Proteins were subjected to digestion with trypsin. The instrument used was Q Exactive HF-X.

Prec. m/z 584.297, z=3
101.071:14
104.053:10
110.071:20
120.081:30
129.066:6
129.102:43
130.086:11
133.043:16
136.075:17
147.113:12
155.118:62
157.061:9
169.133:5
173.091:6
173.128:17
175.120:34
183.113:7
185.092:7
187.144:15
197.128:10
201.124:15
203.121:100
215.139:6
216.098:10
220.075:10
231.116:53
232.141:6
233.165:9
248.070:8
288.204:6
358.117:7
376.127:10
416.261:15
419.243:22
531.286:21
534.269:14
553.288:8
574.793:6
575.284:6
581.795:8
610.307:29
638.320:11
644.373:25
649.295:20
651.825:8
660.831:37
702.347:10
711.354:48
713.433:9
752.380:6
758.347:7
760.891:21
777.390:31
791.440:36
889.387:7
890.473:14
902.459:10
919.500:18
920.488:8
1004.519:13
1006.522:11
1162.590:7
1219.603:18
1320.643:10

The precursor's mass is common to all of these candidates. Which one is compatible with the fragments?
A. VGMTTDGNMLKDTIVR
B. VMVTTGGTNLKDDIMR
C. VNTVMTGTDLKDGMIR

B, that is, VMVTTGGTNLKDDIMR.

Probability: 0.99
Annotated peaks: 175.120 [y1], 419.243 [y3], 534.269 [y4], 649.295 [y5], 777.390 [y6], 890.473 [y7], 1004.519 [y8], 553.288 [y9(2+)], 1162.590 [y10], 581.795 [y10(2+)], 1219.603 [y11], 610.307 [y11(2+)], 1320.643 [y12], 660.831 [y12(2+)], 711.354 [y13(2+)], 760.891 [y14(2+)], 231.116 [b2], 651.825 [y12-H2O(2+)], 702.347 [y13-H2O(2+)], 752.380 [y14-NH3(2+)], 203.121 [a2], 173.128 [internal VT-CO], 183.113 [internal VT-H2O], 201.124 [internal VT], 216.098 [internal TN], 104.053 [immonium M]